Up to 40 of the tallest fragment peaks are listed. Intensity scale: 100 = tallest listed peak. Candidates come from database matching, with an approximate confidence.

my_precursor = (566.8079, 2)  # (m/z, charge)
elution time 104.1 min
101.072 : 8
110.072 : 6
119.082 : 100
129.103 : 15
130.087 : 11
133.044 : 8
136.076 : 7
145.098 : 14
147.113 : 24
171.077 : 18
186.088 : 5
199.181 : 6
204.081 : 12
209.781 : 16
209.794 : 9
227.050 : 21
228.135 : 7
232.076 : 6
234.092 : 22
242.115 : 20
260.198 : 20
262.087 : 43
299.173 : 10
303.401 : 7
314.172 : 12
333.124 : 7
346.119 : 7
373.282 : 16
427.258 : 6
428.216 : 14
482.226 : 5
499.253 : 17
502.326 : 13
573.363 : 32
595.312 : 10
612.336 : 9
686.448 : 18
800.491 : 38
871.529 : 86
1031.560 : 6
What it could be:
- TC(cam)ANLAEILK, 0.99
Mods: carbamidomethylation on C2
Monoisotopic mass: 1131.5958 Da
Precursor mass error: +4.8 ppm
Intensity explained: 62%
Cleavages seen: 9 of 9
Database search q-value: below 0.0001
Neutral mass: 1131.601 Da
Order not shown by the fragments: none
Interpreted peaks: 871.529 -> y8; 262.087 -> b2; 800.491 -> y7; 573.363 -> y5; 147.113 -> y1; 234.092 -> a2; 260.198 -> y2; 686.448 -> y6; 373.282 -> y3; 129.103 -> y1-H2O; 428.216 -> NLAE internal; 502.326 -> y4; 314.172 -> LAE internal; 204.081 -> C(cam)A-CO internal; 130.087 -> y1-NH3; 299.173 -> ANL internal; 133.044 -> imm C(cam); 346.119 -> C(cam)AN internal; 333.124 -> b3; 228.135 -> NL internal; 1031.560 -> y9; 232.076 -> C(cam)A internal; 427.258 -> y8-H2O^2; 186.088 -> AN internal

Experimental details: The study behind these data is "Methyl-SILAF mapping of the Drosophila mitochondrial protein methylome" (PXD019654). The sample originates from Drosophila melanogaster. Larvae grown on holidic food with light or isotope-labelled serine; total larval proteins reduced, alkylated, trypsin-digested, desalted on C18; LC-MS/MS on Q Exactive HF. Enzyme: trypsin. Fragmentation used: HCD.